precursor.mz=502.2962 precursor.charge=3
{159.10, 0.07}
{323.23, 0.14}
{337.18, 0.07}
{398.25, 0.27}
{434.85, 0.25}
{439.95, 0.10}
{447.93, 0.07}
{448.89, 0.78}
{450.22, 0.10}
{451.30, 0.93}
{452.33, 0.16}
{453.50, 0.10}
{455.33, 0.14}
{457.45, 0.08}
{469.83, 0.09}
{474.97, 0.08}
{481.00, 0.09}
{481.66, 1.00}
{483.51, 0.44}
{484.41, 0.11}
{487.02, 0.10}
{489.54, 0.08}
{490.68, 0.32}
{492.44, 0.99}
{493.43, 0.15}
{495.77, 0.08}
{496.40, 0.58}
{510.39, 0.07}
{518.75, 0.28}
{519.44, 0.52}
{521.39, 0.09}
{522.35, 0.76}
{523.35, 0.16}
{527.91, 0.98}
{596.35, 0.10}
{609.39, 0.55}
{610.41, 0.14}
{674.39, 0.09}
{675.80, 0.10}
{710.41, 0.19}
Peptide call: K[TMTpro]YNWSAK[TMTpro], probability 75%; else [TMTpro]-KYNWSAK[TMTpro], probability 10%
These differ only in where the modification sits.
From protein: Large ribosomal subunit protein eL37 (RPL37, P61927)
Protein's organism: Homo sapiens
Observed mass: 1503.867 Da
Assignments, assuming the first: 159.10 = imm(W); 398.25 = y4²⁺; 439.95 = b4-H2O²⁺; 448.89 = b4²⁺; 451.30 = y1; 452.33 = y1 iso1; 455.33 = y5²⁺; 492.44 = b5²⁺; 496.40 = precursor-H2O³⁺; 518.75 = b6-H2O²⁺; 522.35 = y2; 523.35 = y2 iso1; 527.91 = b6²⁺; 596.35 = b2; 609.39 = y3; 610.41 = y3 iso1; 710.41 = b3

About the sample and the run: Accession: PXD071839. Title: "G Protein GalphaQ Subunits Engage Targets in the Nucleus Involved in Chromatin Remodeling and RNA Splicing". Species: Homo sapiens. Proteins were proteolysed with trypsin. Acquisition details: instrument Orbitrap Fusion, fragmentation CID. Expect fragment mass errors of up to 0.5 m/z.